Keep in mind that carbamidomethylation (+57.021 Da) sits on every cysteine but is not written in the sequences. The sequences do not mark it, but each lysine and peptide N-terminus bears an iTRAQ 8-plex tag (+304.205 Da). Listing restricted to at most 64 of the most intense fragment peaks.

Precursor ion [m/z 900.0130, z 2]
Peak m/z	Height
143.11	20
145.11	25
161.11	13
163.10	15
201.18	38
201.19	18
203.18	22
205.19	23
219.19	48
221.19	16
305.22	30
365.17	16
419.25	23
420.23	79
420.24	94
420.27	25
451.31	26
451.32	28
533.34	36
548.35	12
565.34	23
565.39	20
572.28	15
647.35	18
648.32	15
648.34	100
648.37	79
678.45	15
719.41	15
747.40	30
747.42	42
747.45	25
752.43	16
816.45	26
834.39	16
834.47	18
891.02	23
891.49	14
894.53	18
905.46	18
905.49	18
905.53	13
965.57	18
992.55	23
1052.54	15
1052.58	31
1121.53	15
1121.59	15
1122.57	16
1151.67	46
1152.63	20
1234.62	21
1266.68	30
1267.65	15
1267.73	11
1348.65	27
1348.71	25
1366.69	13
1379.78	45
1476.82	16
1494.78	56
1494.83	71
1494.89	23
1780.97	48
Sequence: DIDVSASELNK
ID confidence: 0.99
Also possible: -
Modified residues: only the fixed ones
Molecular formula: C63[13C]14H131N19[15N]2O27
Theoretical neutral mass: 1797.9934 Da
Precursor error: +10.0 ppm
Cleavages seen: 9 of 10
Order not fixed by the main ion series: L9-N10
Peak labels:
ion	m/z
cleaved tag	305.22
b1	420.24
y1	451.32
b2	533.34
b3	648.34
y3	678.45
b4	747.42
b5-H2O	816.45
b5	834.47
precursor-H2O 2+	891.02
precursor-NH3 2+	891.49
y5	894.53
b6	905.49
y6	965.57
b7	992.55
y7	1052.58
b8	1121.59
y8	1151.67
y9	1266.68
b10	1348.71
y10	1379.78

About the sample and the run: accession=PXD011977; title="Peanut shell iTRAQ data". Taxon: Arachis hypogaea. Sample details: run type: fraction series; material: shell; extract: high-pH reversed-phase peptide fraction; itraq channels: mixed treatment conditions. Digestion of the proteins employed trypsin. MS/MS acquired on TripleTOF 5600.